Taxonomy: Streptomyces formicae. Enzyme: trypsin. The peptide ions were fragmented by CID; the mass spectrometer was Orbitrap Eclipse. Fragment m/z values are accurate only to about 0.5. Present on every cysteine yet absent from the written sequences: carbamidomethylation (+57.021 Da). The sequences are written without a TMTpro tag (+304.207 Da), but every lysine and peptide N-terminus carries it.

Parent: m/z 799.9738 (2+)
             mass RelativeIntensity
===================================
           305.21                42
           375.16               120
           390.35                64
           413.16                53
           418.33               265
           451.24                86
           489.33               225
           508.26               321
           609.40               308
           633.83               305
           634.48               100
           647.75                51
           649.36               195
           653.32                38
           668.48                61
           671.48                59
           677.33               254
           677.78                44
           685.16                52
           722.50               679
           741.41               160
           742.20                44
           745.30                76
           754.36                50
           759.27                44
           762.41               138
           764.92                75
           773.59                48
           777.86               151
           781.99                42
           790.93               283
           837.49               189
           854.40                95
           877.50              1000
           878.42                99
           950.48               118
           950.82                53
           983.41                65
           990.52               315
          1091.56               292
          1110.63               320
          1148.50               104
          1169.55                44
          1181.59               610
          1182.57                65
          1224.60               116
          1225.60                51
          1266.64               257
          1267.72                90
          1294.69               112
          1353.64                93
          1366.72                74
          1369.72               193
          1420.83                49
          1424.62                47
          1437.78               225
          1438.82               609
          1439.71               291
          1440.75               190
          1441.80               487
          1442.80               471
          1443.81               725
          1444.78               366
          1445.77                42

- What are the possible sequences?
  LACLDLTGK
Match probability: 0.99

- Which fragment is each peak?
  451.24: y1
508.26: y2
609.40: y3
722.50: y4
837.49: y5
950.48: y6
1110.63: y7
1181.59: y8
418.33: b1
489.33: b2
649.36: b3
762.41: b4
877.50: b5
990.52: b6
1091.56: b7
1148.50: b8
390.35: a1
790.93: p-H2O++
878.42: b5 M+1
1182.57: y8 M+1